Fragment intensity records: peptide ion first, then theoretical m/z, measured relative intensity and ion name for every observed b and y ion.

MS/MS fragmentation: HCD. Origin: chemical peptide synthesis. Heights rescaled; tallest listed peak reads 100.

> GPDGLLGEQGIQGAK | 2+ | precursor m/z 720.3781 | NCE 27
peak(147.113, 5) "y1"
peak(155.081, 5) "b2"
peak(218.150, 2) "y2"
peak(270.108, 20) "b3"
peak(275.171, 12) "y3"
peak(327.130, 9) "b4"
peak(403.230, 11) "y4"
peak(440.214, 24) "b5"
peak(500.775, 2) "y10++"
peak(516.314, 2) "y5"
peak(553.298, 22) "b6"
peak(573.336, 14) "y6"
peak(610.320, 3) "b7"
peak(691.867, 5) "y14++"
peak(701.394, 13) "y7"
peak(739.362, 3) "b8"
peak(830.437, 12) "y8"
peak(867.421, 3) "b9"
peak(887.458, 100) "y9"
peak(1000.542, 70) "y10"
peak(1037.526, 3) "b11"
peak(1113.626, 7) "y11"
peak(1165.585, 4) "b12"
peak(1170.648, 10) "y12"
peak(1285.675, 7) "y13"
peak(1293.643, 2) "b14"

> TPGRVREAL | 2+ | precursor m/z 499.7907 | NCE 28
peak(132.102, 19) "y1"
peak(199.108, 12) "b2"
peak(203.139, 21) "y2"
peak(334.204, 39) "b6++"
peak(398.725, 100) "b7++"
peak(400.741, 53) "y7++"
peak(412.230, 26) "b4"
peak(434.243, 58) "b8++"
peak(449.267, 70) "y8++"
peak(587.351, 47) "y5"

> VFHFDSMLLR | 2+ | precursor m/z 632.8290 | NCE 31
peak(175.119, 7) "y1"
peak(247.144, 2) "b2"
peak(288.203, 2) "y2"
peak(384.203, 25) "b3"
peak(401.287, 1) "y3"
peak(509.761, 100) "y8++"
peak(531.271, 2) "b4"
peak(532.328, 2) "y4"
peak(583.295, 16) "y9++"
peak(619.360, 17) "y5"
peak(646.298, 2) "b5"
peak(734.387, 29) "y6"
peak(881.455, 58) "y7"
peak(977.455, 1) "b8"
peak(1018.514, 16) "y8"
peak(1165.582, 1) "y9"

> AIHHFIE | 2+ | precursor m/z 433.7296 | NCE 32
peak(148.060, 62) "y1"
peak(185.128, 8) "b2"
peak(230.127, 3) "b4++"
peak(261.145, 19) "y2"
peak(303.661, 18) "b5++"
peak(322.187, 62) "b3"
peak(341.669, 4) "y5++"
peak(360.203, 3) "b6++"
peak(459.246, 100) "b4"
peak(545.272, 19) "y4"
peak(606.315, 95) "b5"
peak(682.331, 22) "y5"
peak(719.399, 6) "b6"

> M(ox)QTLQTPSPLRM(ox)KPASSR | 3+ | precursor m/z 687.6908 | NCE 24
peak(276.101, 30) "b2"
peak(377.149, 14) "b3"
peak(490.233, 7) "b4"
peak(517.273, 7) "y5"
peak(579.824, 5) "y10++"
peak(618.292, 8) "b5"
peak(623.340, 5) "y11++"
peak(645.368, 10) "y6"
peak(671.867, 57) "y12++"
peak(719.339, 6) "b6"
peak(722.390, 57) "y13++"
peak(772.900, 4) "b13++"
peak(786.420, 62) "y14++"
peak(842.962, 49) "y15++"
peak(893.486, 100) "y16++"
peak(903.424, 2) "b8"
peak(948.504, 3) "y8"
peak(957.515, 6) "y17++"